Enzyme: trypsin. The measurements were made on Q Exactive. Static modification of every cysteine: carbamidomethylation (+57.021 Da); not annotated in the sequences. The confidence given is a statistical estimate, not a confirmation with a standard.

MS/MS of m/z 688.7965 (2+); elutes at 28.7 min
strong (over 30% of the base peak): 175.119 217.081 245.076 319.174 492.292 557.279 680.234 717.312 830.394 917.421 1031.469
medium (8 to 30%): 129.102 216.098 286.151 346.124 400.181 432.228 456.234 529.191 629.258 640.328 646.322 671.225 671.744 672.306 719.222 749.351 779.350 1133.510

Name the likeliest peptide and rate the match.
DETNSICTHGSR, 0.99

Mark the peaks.
175.12: y1, 319.17: y3, 456.23: y4, 557.28: y5, 717.31: y6, 830.39: y7, 917.42: y8, 1031.47: y9, 245.08: b2, 346.12: b3, 529.19: b5-H2O, 217.08: a2, 216.10: internal TN

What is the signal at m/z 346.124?
m/z 346.124, ion b3, the first 3 residues (DET), charge 1+.

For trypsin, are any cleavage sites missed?
None were missed.

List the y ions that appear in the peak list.
y1, y3, y4, y5, y6, y7, y8 and y9.